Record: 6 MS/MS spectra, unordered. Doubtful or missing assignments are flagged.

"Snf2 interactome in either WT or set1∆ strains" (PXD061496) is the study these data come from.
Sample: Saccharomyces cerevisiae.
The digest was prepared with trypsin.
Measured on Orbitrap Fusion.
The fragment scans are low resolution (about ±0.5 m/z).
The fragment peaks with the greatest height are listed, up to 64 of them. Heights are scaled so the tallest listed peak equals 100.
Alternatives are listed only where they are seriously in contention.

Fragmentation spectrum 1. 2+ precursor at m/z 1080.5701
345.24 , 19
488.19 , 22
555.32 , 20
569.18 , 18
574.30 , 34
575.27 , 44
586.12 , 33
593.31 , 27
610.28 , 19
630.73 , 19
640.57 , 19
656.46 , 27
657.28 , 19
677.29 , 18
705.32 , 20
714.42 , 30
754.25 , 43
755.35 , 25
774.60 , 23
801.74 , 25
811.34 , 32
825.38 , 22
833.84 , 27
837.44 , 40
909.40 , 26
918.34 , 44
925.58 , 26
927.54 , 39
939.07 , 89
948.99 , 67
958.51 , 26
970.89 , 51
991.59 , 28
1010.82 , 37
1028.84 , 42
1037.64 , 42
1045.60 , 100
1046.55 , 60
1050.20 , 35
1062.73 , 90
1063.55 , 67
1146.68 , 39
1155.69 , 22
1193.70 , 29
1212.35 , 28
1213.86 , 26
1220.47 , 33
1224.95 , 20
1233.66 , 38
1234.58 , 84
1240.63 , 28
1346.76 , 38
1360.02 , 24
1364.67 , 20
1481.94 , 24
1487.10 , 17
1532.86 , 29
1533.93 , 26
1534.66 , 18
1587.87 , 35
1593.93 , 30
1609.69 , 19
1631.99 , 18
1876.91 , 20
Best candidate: (cam)-NLPFVWLSSEENIGSGLLK
Estimated confidence: speculative
Assignments:
345.24 , 19 ?
488.19 , 22 ?
555.32 , 20 ?
569.18 , 18 ?
574.30 , 34 y6
575.27 , 44 ?
586.12 , 33 ?
593.31 , 27 ?
610.28 , 19 b5-H2O
630.73 , 19 ?
640.57 , 19 ?
656.46 , 27 ?
657.28 , 19 ?
677.29 , 18 ?
705.32 , 20 ?
714.42 , 30 ?
754.25 , 43 ?
755.35 , 25 ?
774.60 , 23 ?
801.74 , 25 ?
811.34 , 32 ?
825.38 , 22 ?
833.84 , 27 ?
837.44 , 40 ?
909.40 , 26 b7-H2O
918.34 , 44 ?
925.58 , 26 ?
927.54 , 39 b7
939.07 , 89 ?
948.99 , 67 ?
958.51 , 26 ?
970.89 , 51 ?
991.59 , 28 ?
1010.82 , 37 ?
1028.84 , 42 ?
1037.64 , 42 ?
1045.60 , 100 ?
1046.55 , 60 ?
1050.20 , 35 ?
1062.73 , 90 ?
1063.55 , 67 ?
1146.68 , 39 y11
1155.69 , 22 ?
1193.70 , 29 ?
1212.35 , 28 ?
1213.86 , 26 ?
1220.47 , 33 ?
1224.95 , 20 ?
1233.66 , 38 y12
1234.58 , 84 ?
1240.63 , 28 ?
1346.76 , 38 y13
1360.02 , 24 ?
1364.67 , 20 ?
1481.94 , 24 ?
1487.10 , 17 ?
1532.86 , 29 y14
1533.93 , 26 y14 isotope
1534.66 , 18 ?
1587.87 , 35 ?
1593.93 , 30 ?
1609.69 , 19 ?
1631.99 , 18 y15
1876.91 , 20 ?

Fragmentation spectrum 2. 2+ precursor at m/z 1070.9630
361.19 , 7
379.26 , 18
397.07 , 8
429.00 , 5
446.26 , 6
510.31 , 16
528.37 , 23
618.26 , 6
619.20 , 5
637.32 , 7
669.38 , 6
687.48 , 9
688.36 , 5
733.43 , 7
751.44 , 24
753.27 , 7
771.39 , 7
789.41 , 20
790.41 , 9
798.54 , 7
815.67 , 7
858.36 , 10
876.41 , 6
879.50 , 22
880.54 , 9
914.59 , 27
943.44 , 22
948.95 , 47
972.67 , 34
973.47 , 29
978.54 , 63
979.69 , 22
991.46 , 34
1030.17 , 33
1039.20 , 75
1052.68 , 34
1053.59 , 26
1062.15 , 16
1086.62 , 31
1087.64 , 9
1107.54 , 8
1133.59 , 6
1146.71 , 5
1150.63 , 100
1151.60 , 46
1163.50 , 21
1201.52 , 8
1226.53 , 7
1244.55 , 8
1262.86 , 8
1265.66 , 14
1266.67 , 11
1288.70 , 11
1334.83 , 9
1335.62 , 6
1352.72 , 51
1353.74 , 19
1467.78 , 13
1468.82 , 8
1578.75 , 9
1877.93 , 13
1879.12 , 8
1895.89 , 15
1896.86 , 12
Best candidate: EDSTIQDSN(deam)GDVKNM(ox)EDVK
Estimated confidence: firm
Mods: deamidation on N9 and oxidation on M15
Formula: C84H137N23O40S
Calculated mass: 2139.9114 Da
Precursor error: +0.0 ppm
Bond coverage: 12 of 18
Residues the ladder does not order: E1-D2, S3-I5, G10-D11, M15-E16, V18-K19
Assignments:
361.19 , 7 y3
379.26 , 18 ?
397.07 , 8 ?
429.00 , 5 ?
446.26 , 6 ?
510.31 , 16 ?
528.37 , 23 b5-H2O
618.26 , 6 ?
619.20 , 5 ?
637.32 , 7 y5
669.38 , 6 ?
687.48 , 9 ?
688.36 , 5 ?
733.43 , 7 y6-H2O
751.44 , 24 y6
753.27 , 7 ?
771.39 , 7 b7-H2O
789.41 , 20 b7
790.41 , 9 b7 isotope
798.54 , 7 y14 2+
815.67 , 7 ?
858.36 , 10 b8-H2O
876.41 , 6 b8
879.50 , 22 y7
880.54 , 9 y7 isotope
914.59 , 27 ?
943.44 , 22 ?
948.95 , 47 y17 2+
972.67 , 34 ?
973.47 , 29 ?
978.54 , 63 y8
979.69 , 22 y8 isotope
991.46 , 34 b9
1030.17 , 33 ?
1039.20 , 75 ?
1052.68 , 34 ?
1053.59 , 26 ?
1062.15 , 16 precursor-H2O 2+
1086.62 , 31 ?
1087.64 , 9 ?
1107.54 , 8 ?
1133.59 , 6 y10-NH3
1146.71 , 5 ?
1150.63 , 100 y10
1151.60 , 46 y10 isotope
1163.50 , 21 b11
1201.52 , 8 ?
1226.53 , 7 ?
1244.55 , 8 b12-H2O
1262.86 , 8 ?
1265.66 , 14 y11
1266.67 , 11 y11 isotope
1288.70 , 11 ?
1334.83 , 9 ?
1335.62 , 6 ?
1352.72 , 51 y12
1353.74 , 19 y12 isotope
1467.78 , 13 y13
1468.82 , 8 y13 isotope
1578.75 , 9 y14-NH3
1877.93 , 13 b17-H2O
1879.12 , 8 b17-H2O isotope
1895.89 , 15 b17
1896.86 , 12 ?

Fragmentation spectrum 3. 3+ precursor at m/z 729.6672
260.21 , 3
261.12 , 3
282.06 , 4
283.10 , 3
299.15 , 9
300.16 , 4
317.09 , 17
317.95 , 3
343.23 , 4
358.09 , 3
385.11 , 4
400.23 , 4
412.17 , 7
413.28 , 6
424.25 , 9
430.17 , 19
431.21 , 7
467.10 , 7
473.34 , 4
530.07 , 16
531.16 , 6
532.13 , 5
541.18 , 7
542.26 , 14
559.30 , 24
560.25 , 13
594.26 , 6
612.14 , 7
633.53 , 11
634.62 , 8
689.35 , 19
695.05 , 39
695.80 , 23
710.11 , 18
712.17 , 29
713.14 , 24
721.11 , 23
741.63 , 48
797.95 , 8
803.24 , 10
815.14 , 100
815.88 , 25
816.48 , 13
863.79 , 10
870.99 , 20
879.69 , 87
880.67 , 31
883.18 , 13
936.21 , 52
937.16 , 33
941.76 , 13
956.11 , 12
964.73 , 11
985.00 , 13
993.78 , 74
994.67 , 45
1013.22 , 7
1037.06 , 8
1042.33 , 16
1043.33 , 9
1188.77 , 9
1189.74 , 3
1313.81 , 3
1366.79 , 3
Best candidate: NSDLEFNTFWDEKGN(deam)EIK
Estimated confidence: fair
Other possibilities: NSDLEFN(deam)TFWDEKGNEIK, speculative
Assignments for the first candidate:
260.21 , 3 y2
261.12 , 3 ?
282.06 , 4 ?
283.10 , 3 ?
299.15 , 9 b3-H2O
300.16 , 4 ?
317.09 , 17 b3
317.95 , 3 ?
343.23 , 4 ?
358.09 , 3 ?
385.11 , 4 ?
400.23 , 4 ?
412.17 , 7 b4-H2O
413.28 , 6 ?
424.25 , 9 ?
430.17 , 19 b4
431.21 , 7 b4 isotope
467.10 , 7 ?
473.34 , 4 ?
530.07 , 16 ?
531.16 , 6 ?
532.13 , 5 ?
541.18 , 7 b5-H2O
542.26 , 14 b5-NH3
559.30 , 24 b5
560.25 , 13 ?
594.26 , 6 ?
612.14 , 7 ?
633.53 , 11 ?
634.62 , 8 ?
689.35 , 19 y6
695.05 , 39 ?
695.80 , 23 ?
710.11 , 18 ?
712.17 , 29 ?
713.14 , 24 ?
721.11 , 23 ?
741.63 , 48 y12 2+
797.95 , 8 ?
803.24 , 10 b7-NH3
815.14 , 100 y13 2+
815.88 , 25 ?
816.48 , 13 ?
863.79 , 10 ?
870.99 , 20 ?
879.69 , 87 y14 2+
880.67 , 31 ?
883.18 , 13 ?
936.21 , 52 y15 2+
937.16 , 33 ?
941.76 , 13 ?
956.11 , 12 ?
964.73 , 11 b16 2+
985.00 , 13 ?
993.78 , 74 y16 2+
994.67 , 45 ?
1013.22 , 7 ?
1037.06 , 8 y17 2+
1042.33 , 16 ?
1043.33 , 9 ?
1188.77 , 9 ?
1189.74 , 3 ?
1313.81 , 3 ?
1366.79 , 3 ?

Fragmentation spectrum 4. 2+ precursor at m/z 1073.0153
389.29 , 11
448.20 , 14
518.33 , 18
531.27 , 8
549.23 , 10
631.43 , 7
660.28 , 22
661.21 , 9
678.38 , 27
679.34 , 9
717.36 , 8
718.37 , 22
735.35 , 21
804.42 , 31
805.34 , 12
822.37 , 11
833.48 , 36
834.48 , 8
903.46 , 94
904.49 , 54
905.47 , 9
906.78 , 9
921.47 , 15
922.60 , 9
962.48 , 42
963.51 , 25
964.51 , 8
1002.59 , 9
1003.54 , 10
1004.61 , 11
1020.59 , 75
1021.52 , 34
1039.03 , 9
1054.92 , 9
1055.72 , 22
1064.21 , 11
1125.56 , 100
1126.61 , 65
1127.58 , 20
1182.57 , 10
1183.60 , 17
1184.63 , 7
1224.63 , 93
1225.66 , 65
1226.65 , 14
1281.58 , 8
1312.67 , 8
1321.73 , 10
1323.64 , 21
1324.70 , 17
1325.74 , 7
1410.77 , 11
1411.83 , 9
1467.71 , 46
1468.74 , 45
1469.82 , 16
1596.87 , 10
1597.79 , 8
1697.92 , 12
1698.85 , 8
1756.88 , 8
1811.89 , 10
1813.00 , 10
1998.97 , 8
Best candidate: (cam)-IYNTEGSVVYEDSLELEK
Estimated confidence: fair
Assignments:
389.29 , 11 y3
448.20 , 14 b3
518.33 , 18 y4
531.27 , 8 b4-H2O
549.23 , 10 b4
631.43 , 7 y5
660.28 , 22 b5-H2O
661.21 , 9 b5-H2O isotope
678.38 , 27 b5
679.34 , 9 b5 isotope
717.36 , 8 b6-H2O
718.37 , 22 b6-NH3 or y6
735.35 , 21 b6
804.42 , 31 b7-H2O
805.34 , 12 ?
822.37 , 11 b7
833.48 , 36 y7
834.48 , 8 y7 isotope
903.46 , 94 b8-H2O
904.49 , 54 b8-H2O isotope
905.47 , 9 ?
906.78 , 9 y16 2+
921.47 , 15 b8
922.60 , 9 b8 isotope
962.48 , 42 y8
963.51 , 25 y8 isotope
964.51 , 8 ?
1002.59 , 9 b9-H2O
1003.54 , 10 b9-NH3
1004.61 , 11 ?
1020.59 , 75 b9
1021.52 , 34 b9 isotope
1039.03 , 9 ?
1054.92 , 9 ?
1055.72 , 22 ?
1064.21 , 11 precursor-H2O 2+
1125.56 , 100 y9
1126.61 , 65 y9 isotope
1127.58 , 20 ?
1182.57 , 10 ?
1183.60 , 17 b10
1184.63 , 7 b10 isotope
1224.63 , 93 y10
1225.66 , 65 y10 isotope
1226.65 , 14 ?
1281.58 , 8 ?
1312.67 , 8 b11
1321.73 , 10 ?
1323.64 , 21 y11
1324.70 , 17 y11 isotope
1325.74 , 7 ?
1410.77 , 11 y12
1411.83 , 9 y12 isotope
1467.71 , 46 y13
1468.74 , 45 y13 isotope
1469.82 , 16 ?
1596.87 , 10 y14
1597.79 , 8 y14 isotope
1697.92 , 12 y15
1698.85 , 8 y15 isotope
1756.88 , 8 b15
1811.89 , 10 y16
1813.00 , 10 y16 isotope
1998.97 , 8 b17

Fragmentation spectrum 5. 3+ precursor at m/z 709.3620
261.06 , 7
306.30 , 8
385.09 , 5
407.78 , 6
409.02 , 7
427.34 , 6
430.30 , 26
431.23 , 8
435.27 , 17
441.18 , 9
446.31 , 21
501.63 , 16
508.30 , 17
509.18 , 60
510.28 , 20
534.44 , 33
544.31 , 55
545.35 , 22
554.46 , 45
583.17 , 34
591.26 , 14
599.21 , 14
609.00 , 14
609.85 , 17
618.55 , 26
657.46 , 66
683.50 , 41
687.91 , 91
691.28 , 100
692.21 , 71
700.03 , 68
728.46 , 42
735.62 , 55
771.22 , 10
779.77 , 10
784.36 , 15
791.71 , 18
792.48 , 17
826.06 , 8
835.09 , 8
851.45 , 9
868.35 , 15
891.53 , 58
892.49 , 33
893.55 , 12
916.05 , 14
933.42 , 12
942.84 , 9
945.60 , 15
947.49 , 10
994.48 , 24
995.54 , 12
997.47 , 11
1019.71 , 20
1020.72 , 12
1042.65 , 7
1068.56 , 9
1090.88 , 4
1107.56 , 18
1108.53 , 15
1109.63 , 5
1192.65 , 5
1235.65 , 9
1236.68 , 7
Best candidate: (fo)-HLGVVGEC(cam)NIQYALNPVSK
Estimated confidence: fair
Assignments:
261.06 , 7 b2-H2O
306.30 , 8 ?
385.09 , 5 ?
407.78 , 6 ?
409.02 , 7 ?
427.34 , 6 ?
430.30 , 26 y4
431.23 , 8 y4 isotope
435.27 , 17 b4
441.18 , 9 ?
446.31 , 21 y8 2+
501.63 , 16 ?
508.30 , 17 ?
509.18 , 60 ?
510.28 , 20 ?
534.44 , 33 b5
544.31 , 55 y5
545.35 , 22 y5 isotope
554.46 , 45 b10 2+
583.17 , 34 ?
591.26 , 14 b6
599.21 , 14 ?
609.00 , 14 ?
609.85 , 17 ?
618.55 , 26 b11 2+
657.46 , 66 y6
683.50 , 41 ?
687.91 , 91 ?
691.28 , 100 ?
692.21 , 71 ?
700.03 , 68 b12 2+
728.46 , 42 y7
735.62 , 55 b13 2+
771.22 , 10 ?
779.77 , 10 ?
784.36 , 15 ?
791.71 , 18 ?
792.48 , 17 ?
826.06 , 8 ?
835.09 , 8 ?
851.45 , 9 ?
868.35 , 15 ?
891.53 , 58 y8
892.49 , 33 y8 isotope
893.55 , 12 ?
916.05 , 14 ?
933.42 , 12 ?
942.84 , 9 ?
945.60 , 15 ?
947.49 , 10 ?
994.48 , 24 b9
995.54 , 12 b9 isotope
997.47 , 11 ?
1019.71 , 20 y9
1020.72 , 12 y9 isotope
1042.65 , 7 ?
1068.56 , 9 ?
1090.88 , 4 ?
1107.56 , 18 b10
1108.53 , 15 b10 isotope
1109.63 , 5 ?
1192.65 , 5 ?
1235.65 , 9 b11
1236.68 , 7 b11 isotope

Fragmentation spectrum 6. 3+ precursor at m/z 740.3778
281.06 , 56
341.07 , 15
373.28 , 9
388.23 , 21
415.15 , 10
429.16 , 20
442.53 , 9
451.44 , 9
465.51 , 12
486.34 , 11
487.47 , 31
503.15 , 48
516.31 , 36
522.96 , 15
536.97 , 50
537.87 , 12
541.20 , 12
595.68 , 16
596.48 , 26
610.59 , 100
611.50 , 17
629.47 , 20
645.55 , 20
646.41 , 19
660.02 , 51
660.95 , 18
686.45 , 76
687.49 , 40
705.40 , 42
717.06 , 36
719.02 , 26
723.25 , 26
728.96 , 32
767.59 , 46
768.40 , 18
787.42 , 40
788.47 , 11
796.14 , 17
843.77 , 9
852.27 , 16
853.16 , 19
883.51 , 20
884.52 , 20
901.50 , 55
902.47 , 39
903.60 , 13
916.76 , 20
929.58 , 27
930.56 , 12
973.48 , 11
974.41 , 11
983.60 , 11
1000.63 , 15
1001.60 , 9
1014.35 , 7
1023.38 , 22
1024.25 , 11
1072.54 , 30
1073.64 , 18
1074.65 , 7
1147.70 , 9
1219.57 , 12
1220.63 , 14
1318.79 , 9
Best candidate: (fo)-ELEHLHDAVFVNTGLQNVR
Estimated confidence: fair
Assignments:
281.06 , 56 ?
341.07 , 15 ?
373.28 , 9 ?
388.23 , 21 y3
415.15 , 10 ?
429.16 , 20 ?
442.53 , 9 ?
451.44 , 9 y8 2+
465.51 , 12 ?
486.34 , 11 ?
487.47 , 31 b8 2+
503.15 , 48 ?
516.31 , 36 y4
522.96 , 15 ?
536.97 , 50 b9 2+
537.87 , 12 ?
541.20 , 12 ?
595.68 , 16 ?
596.48 , 26 ?
610.59 , 100 b10 2+
611.50 , 17 ?
629.47 , 20 y5
645.55 , 20 ?
646.41 , 19 ?
660.02 , 51 b11 2+
660.95 , 18 ?
686.45 , 76 y6
687.49 , 40 y6 isotope
705.40 , 42 ?
717.06 , 36 y13 2+ or b12 2+
719.02 , 26 ?
723.25 , 26 ?
728.96 , 32 ?
767.59 , 46 b13 2+
768.40 , 18 ?
787.42 , 40 y7 or b6
788.47 , 11 ?
796.14 , 17 b14 2+
843.77 , 9 ?
852.27 , 16 ?
853.16 , 19 ?
883.51 , 20 y8-H2O
884.52 , 20 ?
901.50 , 55 y8
902.47 , 39 ?
903.60 , 13 ?
916.76 , 20 b16 2+
929.58 , 27 ?
930.56 , 12 ?
973.48 , 11 b8
974.41 , 11 ?
983.60 , 11 ?
1000.63 , 15 y9
1001.60 , 9 y9 isotope
1014.35 , 7 ?
1023.38 , 22 ?
1024.25 , 11 ?
1072.54 , 30 b9
1073.64 , 18 b9 isotope
1074.65 , 7 ?
1147.70 , 9 y10
1219.57 , 12 b10
1220.63 , 14 ?
1318.79 , 9 b11